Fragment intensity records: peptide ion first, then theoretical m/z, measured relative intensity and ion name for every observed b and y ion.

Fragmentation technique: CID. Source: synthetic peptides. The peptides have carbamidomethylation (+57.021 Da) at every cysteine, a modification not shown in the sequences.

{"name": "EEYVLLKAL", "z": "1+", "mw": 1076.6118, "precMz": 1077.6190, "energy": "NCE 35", "msms": [[946.524,1.000,"b8"],[747.392,0.370,"b6"],[634.308,0.220,"b5"],[875.487,0.070,"b7"],[422.156,0.060,"b3"],[521.224,0.060,"b4"],[819.534,0.060,"y7"],[444.318,0.050,"y4"],[331.234,0.040,"y3"],[557.402,0.030,"y5"],[948.576,0.020,"y8"],[656.471,0.010,"y6"]]}

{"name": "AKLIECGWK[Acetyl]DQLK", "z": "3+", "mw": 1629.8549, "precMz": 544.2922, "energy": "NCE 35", "msms": [[673.388,1.000,"y5"],[503.282,0.720,"y4"],[742.882,0.540,"b12^2"],[479.744,0.530,"b8^2"],[564.797,0.470,"b9^2"],[603.285,0.430,"y9^2"],[426.307,0.350,"b4"],[716.369,0.290,"y11^2"],[430.237,0.230,"y6^2"],[686.340,0.200,"b11^2"],[555.350,0.180,"b5"],[538.763,0.170,"y8^2"],[772.402,0.160,"b7"],[337.198,0.140,"y5^2"],[659.827,0.130,"y10^2"],[458.748,0.120,"y7^2"],[859.467,0.120,"y6"],[715.381,0.100,"b6"],[622.311,0.090,"b10^2"],[916.489,0.080,"y7"],[958.482,0.080,"b8"],[200.139,0.070,"b2"],[388.255,0.070,"y3"],[260.197,0.050,"y2"],[386.705,0.050,"b7^2"],[358.194,0.030,"b6^2"],[313.223,0.020,"b3"],[252.145,0.010,"y4^2"]]}

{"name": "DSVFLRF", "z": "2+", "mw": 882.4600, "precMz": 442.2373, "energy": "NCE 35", "msms": [[582.340,1.000,"y4"],[166.086,0.280,"y1"],[435.271,0.280,"y3"],[718.388,0.280,"b6"],[681.408,0.210,"y5"],[302.135,0.190,"b3"],[322.187,0.140,"y2"],[341.208,0.140,"y5^2"],[203.066,0.110,"b2"],[359.698,0.070,"b6^2"],[562.287,0.050,"b5"],[449.203,0.040,"b4"],[384.724,0.020,"y6^2"]]}

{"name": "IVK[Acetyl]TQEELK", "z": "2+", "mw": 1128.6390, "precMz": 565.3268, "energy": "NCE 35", "msms": [[917.494,1.000,"y7"],[747.388,0.760,"y6"],[459.251,0.670,"y7^2"],[383.265,0.440,"b3"],[508.785,0.310,"y8^2"],[213.160,0.160,"b2"],[646.341,0.150,"y5"],[983.541,0.120,"b8"],[870.457,0.080,"b7"],[260.197,0.070,"y2"],[484.313,0.060,"b4"],[518.282,0.050,"y4"],[389.239,0.040,"y3"],[741.414,0.030,"b6"],[1016.562,0.030,"y8"],[242.660,0.020,"b4^2"],[371.211,0.020,"b6^2"],[612.372,0.020,"b5"]]}

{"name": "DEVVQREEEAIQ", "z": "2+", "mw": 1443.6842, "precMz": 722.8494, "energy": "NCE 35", "msms": [[593.273,1.000,"b10^2"],[1298.622,0.990,"b11"],[649.815,0.790,"b11^2"],[1185.538,0.480,"b10"],[1114.501,0.170,"b9"],[985.458,0.110,"b8"],[260.160,0.070,"y2"],[557.754,0.070,"b9^2"],[600.815,0.050,"y10^2"],[1002.485,0.050,"y8"],[331.198,0.040,"y3"],[460.240,0.040,"y4"],[856.416,0.040,"b7"],[874.427,0.040,"y7"],[344.145,0.030,"b3"],[443.214,0.030,"b4"],[1101.553,0.030,"y9"],[245.077,0.020,"b2"],[571.272,0.020,"b5"],[589.283,0.020,"y5"]]}